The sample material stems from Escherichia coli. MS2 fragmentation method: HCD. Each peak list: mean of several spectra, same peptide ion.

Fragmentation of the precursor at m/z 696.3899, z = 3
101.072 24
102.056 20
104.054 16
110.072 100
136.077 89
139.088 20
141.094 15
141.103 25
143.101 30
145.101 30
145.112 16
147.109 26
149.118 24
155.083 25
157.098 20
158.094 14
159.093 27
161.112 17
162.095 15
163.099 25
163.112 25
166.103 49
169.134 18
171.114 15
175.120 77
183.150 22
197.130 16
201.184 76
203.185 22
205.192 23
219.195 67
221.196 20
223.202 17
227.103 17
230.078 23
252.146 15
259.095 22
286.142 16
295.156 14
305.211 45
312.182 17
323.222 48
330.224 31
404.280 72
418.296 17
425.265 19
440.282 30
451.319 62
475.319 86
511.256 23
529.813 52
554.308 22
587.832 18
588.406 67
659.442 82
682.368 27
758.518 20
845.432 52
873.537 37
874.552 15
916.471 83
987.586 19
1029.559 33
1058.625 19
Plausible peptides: {"(itraq8)-VAIAVDNALAYQEIHR": "confident, 99%"}
PTMs: an iTRAQ 8-plex tag on the N-terminus
Explained intensity: 52%
Cleavages seen: 15 of 15
Protein: Formate hydrogenlyase transcriptional activator FhlA (fhlA, P19323)
Location: 340-355
Taxon: Escherichia coli
Labelled peaks:
101.072 24 Imm-Q
102.056 20 Imm-E
104.054 16 ?
110.072 100 Imm-H
136.077 89 Imm-Y
139.088 20 ?
141.094 15 ?
141.103 25 ?
143.101 30 ?
145.101 30 ?
145.112 16 ?
147.109 26 ?
149.118 24 ?
155.083 25 ?
157.098 20 ?
158.094 14 y1-NH3
159.093 27 ?
161.112 17 ?
162.095 15 ?
163.099 25 ?
163.112 25 ?
166.103 49 ?
169.134 18 ?
171.114 15 int. AV
175.120 77 y1
183.150 22 ?
197.130 16 ?
201.184 76 ?
203.185 22 ?
205.192 23 ?
219.195 67 ?
221.196 20 ?
223.202 17 ?
227.103 17 ?
230.078 23 int. DN
252.146 15 ?
259.095 22 ?
286.142 16 int. AVD
295.156 14 y2-NH3
305.211 45 whole tag
312.182 17 y2
323.222 48 ?
330.224 31 ?
404.280 72 b1
418.296 17 ?
425.265 19 y3
440.282 30 ?
451.319 62 ?
475.319 86 b2
511.256 23 ?
529.813 52 ?
554.308 22 y4
587.832 18 ?
588.406 67 b3
659.442 82 b4
682.368 27 y5
758.518 20 b5
845.432 52 y6
873.537 37 b6
874.552 15 b6 isotope
916.471 83 y7
987.586 19 b7
1029.559 33 y8
1058.625 19 b8